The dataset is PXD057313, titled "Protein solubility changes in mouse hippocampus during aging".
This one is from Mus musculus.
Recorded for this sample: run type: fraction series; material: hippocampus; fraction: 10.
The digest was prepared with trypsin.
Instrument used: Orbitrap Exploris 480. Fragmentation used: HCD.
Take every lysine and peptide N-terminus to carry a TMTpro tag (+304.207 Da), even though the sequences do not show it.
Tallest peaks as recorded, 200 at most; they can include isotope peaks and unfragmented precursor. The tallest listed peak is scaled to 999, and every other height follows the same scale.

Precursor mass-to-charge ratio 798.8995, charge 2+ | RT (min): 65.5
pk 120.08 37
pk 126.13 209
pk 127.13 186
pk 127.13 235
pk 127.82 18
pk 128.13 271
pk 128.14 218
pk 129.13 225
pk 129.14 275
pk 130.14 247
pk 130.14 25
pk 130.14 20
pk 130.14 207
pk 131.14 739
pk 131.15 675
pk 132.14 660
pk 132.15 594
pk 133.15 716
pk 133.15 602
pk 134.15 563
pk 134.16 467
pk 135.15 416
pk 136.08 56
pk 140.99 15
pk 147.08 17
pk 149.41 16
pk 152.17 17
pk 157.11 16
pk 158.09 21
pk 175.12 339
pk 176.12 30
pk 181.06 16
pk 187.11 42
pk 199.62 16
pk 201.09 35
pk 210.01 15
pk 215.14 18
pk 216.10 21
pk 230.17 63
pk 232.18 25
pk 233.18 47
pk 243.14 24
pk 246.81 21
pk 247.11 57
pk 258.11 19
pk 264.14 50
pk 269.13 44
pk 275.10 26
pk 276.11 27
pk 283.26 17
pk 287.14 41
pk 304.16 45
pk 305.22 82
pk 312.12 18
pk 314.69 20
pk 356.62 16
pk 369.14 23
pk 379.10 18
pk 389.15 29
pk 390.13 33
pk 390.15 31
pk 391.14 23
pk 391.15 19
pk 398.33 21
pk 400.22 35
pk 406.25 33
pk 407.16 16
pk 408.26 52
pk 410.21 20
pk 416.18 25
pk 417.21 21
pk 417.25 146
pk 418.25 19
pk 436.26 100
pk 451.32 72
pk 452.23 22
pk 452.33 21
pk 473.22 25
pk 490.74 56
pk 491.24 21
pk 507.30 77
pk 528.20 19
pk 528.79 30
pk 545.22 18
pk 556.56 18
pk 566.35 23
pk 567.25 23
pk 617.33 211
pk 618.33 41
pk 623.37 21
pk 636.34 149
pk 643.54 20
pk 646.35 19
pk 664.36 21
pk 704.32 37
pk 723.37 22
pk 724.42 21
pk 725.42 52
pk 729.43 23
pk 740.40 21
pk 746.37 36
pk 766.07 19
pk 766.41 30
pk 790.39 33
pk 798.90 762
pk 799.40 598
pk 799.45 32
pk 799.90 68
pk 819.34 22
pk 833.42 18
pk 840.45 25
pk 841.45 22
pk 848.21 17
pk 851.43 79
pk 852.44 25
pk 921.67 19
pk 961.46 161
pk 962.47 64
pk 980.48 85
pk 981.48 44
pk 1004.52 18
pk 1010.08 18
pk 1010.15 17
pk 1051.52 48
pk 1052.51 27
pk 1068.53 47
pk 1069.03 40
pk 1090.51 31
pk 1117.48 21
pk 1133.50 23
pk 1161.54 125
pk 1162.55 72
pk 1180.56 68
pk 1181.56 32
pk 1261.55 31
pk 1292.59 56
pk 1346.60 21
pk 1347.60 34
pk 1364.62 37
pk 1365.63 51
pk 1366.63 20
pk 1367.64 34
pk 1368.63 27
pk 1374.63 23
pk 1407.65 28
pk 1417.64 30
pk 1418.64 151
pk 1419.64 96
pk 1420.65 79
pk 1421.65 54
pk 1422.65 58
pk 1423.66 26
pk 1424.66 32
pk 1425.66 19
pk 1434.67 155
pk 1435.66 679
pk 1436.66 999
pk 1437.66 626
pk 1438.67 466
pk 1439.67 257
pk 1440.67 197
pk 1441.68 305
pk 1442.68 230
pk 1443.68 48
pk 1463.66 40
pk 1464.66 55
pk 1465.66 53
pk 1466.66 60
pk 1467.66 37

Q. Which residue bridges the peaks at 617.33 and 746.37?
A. gap=129.04; residue=glutamate (E); residue mass=129.04

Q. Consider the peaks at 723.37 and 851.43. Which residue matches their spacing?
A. The interval measures 128.06 and matches glutamine (Q), residue mass 128.06.

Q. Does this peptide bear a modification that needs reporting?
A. No, nothing to report.

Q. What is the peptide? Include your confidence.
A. MAESQEAELER - 99%

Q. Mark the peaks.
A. 175.12: y1; 304.16: y2; 417.25: y3; 617.33: y5; 746.37: y6; 961.46: y8; 1090.51: y9; 1161.54: y10; 436.26: b1; 507.30: b2; 636.34: b3; 723.37: b4; 851.43: b5; 980.48: b6; 1051.52: b7; 1180.56: b8; 157.11: y1-18; 158.09: y1-17; 287.14: y2-17; 400.22: y3-17; 833.42: b5-18; 408.26: a1; 790.39: p-17^2; 798.90: p^2; 416.18: AESQ internal; 305.22: intact tag; 126.13: tag reporter; 127.13: tag reporter; 127.13: tag reporter; 128.13: tag reporter; 128.14: tag reporter; 129.13: tag reporter; 129.14: tag reporter; 130.14: tag reporter; 130.14: tag reporter; 130.14: tag reporter; 130.14: tag reporter; 131.14: tag reporter; 131.15: tag reporter; 132.14: tag reporter; 132.15: tag reporter; 133.15: tag reporter; 133.15: tag reporter; 134.15: tag reporter; 134.16: tag reporter; 135.15: tag reporter; 176.12: y1 M+1; 418.25: y3 M+1; 618.33: y5 M+1; 799.40: p^2 M+1; 799.90: p^2 M+2; 852.44: b5 M+1; 962.47: y8 M+1; 981.48: b6 M+1; 1052.51: b7 M+1; 1162.55: y10 M+1; 1181.56: b8 M+1

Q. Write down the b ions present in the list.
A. b1, b2, b3, b4, b5, b6, b7 and b8.

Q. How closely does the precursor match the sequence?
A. Calc. m/z 798.8966, error +3.7 ppm.

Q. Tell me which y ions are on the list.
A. y1, y2, y3, y5, y6, y8, y9 and y10.